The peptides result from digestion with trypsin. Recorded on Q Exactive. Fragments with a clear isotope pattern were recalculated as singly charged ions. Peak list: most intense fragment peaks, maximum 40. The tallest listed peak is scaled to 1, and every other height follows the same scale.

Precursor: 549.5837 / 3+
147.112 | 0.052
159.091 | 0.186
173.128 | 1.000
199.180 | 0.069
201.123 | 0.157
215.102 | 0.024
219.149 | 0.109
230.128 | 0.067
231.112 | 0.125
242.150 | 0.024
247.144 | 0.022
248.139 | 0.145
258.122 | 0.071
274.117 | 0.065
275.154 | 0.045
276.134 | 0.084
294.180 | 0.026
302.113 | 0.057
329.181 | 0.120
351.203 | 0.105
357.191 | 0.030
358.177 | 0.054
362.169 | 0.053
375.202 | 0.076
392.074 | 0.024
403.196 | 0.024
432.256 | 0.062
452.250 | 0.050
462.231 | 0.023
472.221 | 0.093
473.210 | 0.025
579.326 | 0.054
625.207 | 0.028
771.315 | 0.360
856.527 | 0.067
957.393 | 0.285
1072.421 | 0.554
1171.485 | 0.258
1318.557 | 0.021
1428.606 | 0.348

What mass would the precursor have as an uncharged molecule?
Taking the proton mass 1.00728 off the m/z and then multiplying by 3 gives 1645.729 Da.

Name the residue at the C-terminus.
The residue is lysine (K).

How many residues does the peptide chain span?
It contains 13 residues.

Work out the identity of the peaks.
147.112 = y(1), 294.180 = y(2), 351.203 = y(3), 452.250 = y(4), 275.154 = y(5)++, 771.315 = y(6), 957.393 = y(7), 1072.421 = y(8), 1171.485 = y(9), 1318.557 = y(10), 201.123 = b(2), 329.181 = b(3), 1428.606 = y(11)-H2O, 173.128 = a(2), 215.102 = int VD, 219.149 = int FV-CO, 242.150 = int IQ, 247.144 = int FV, 248.139 = int QF-CO, 274.117 = int DW-CO, 276.134 = int QF, 302.113 = int DW, 362.169 = int FVD, 375.202 = int QFV, 403.196 = int PTGF, 159.091 = W immonium

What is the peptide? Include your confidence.
- SIQFVDWC(+119.00)PTGFK - fairly high